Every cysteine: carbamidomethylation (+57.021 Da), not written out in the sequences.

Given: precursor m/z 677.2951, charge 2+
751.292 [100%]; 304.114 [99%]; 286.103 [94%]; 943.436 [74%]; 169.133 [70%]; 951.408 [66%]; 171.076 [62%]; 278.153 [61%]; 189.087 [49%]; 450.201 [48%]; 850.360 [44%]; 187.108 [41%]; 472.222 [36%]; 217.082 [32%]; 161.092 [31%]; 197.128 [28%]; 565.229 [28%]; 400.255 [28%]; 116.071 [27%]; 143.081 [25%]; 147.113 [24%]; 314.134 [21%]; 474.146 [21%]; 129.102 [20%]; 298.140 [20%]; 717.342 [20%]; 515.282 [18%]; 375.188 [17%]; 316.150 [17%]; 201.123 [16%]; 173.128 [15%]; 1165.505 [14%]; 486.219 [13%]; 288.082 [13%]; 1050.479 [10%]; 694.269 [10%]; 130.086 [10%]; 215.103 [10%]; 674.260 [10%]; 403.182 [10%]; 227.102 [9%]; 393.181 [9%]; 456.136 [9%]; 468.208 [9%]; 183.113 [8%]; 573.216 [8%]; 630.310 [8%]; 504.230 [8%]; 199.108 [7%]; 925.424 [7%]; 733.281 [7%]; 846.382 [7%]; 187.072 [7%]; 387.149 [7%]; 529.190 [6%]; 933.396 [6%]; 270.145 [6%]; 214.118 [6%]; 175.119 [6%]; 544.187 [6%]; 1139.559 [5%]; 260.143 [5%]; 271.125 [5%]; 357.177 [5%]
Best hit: STDVTVGEDGDMK - very high
Chemical formula: C53H88N14O25S
Theoretical neutral mass: 1352.5766 Da
Bond coverage: 11 of 12
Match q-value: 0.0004
Source protein: Protein arginine N-methyltransferase 7 (SFRICE_000823, A0A2H1WKU8)
Organism: Spodoptera frugiperda
Fragment matches:
751.292 [100%] (y7); 304.114 [99%] (b3); 286.103 [94%] (b3-H2O); 943.436 [74%] (none); 169.133 [70%] (none); 951.408 [66%] (y9); 171.076 [62%] (b2-H2O); 278.153 [61%] (y2); 189.087 [49%] (b2); 450.201 [48%] (y4); 850.360 [44%] (y8); 187.108 [41%] (internal DV-CO); 472.222 [36%] (none); 217.082 [32%] (internal TD); 161.092 [31%] (a2); 197.128 [28%] (none); 565.229 [28%] (y5); 400.255 [28%] (none); 116.071 [27%] (none); 143.081 [25%] (none); 147.113 [24%] (y1); 314.134 [21%] (none); 474.146 [21%] (none); 129.102 [20%] (y1-H2O); 298.140 [20%] (internal TDV-H2O); 717.342 [20%] (none); 515.282 [18%] (none); 375.188 [17%] (a4); 316.150 [17%] (internal TDV); 201.123 [16%] (internal VT); 173.128 [15%] (internal VT-CO); 1165.505 [14%] (y11); 486.219 [13%] (b5-H2O); 288.082 [13%] (internal DGD); 1050.479 [10%] (y10); 694.269 [10%] (y6); 130.086 [10%] (y1-NH3); 215.103 [10%] (internal DV); 674.260 [10%] (none); 403.182 [10%] (b4); 227.102 [9%] (none); 393.181 [9%] (y3); 456.136 [9%] (none); 468.208 [9%] (none); 183.113 [8%] (internal VT-H2O); 573.216 [8%] (none); 630.310 [8%] (none); 504.230 [8%] (b5); 199.108 [7%] (none); 925.424 [7%] (none); 733.281 [7%] (y7-H2O); 846.382 [7%] (none); 187.072 [7%] (internal GE); 387.149 [7%] (none); 529.190 [6%] (none); 933.396 [6%] (y9-H2O); 270.145 [6%] (none); 214.118 [6%] (none); 175.119 [6%] (none); 544.187 [6%] (none); 1139.559 [5%] (none); 260.143 [5%] (y2-H2O); 271.125 [5%] (none); 357.177 [5%] (none)

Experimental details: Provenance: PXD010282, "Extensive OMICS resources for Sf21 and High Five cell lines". Species listed for the study: Spodoptera frugiperda and Trichoplusia ni. The sample: strain: Sf21; material: cells; extract: tryptic peptides, high pH reversed-phase prefractionated; method: MaxQuant Andromeda peak list, HCD FTMS. Protein digestion was performed with trypsin. The software merged each recognised isotope cluster into one peak at charge 1.